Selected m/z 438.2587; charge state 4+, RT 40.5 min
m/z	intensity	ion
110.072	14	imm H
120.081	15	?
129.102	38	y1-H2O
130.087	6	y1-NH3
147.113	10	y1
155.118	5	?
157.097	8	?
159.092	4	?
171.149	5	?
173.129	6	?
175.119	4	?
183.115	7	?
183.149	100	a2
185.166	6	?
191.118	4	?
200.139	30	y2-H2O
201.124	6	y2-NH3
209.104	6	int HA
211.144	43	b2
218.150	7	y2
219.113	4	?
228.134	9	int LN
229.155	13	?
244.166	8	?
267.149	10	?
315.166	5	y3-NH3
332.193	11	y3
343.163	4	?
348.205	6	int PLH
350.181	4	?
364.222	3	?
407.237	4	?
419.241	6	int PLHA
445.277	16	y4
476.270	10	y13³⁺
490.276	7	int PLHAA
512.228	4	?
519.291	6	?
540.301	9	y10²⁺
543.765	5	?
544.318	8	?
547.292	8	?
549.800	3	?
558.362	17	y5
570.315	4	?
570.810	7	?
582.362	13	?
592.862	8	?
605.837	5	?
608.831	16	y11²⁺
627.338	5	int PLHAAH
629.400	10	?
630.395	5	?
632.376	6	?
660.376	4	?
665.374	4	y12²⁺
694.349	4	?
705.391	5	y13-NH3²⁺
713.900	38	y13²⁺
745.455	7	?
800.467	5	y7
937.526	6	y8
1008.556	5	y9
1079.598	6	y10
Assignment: LPLPLHAAHNQLLNAK
Confidence: almost certain, 99%
Precursor error: +0.4 ppm | Explained intensity: 67% | Backbone bonds with an ion: 13 of 15 | Organism: Homo sapiens | Measured neutral mass: 1749.006 Da | Residues whose order the peaks leave open: L1-P2, N10-Q11

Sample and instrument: Organism(s): Homo sapiens. MS/MS fragmentation: HCD.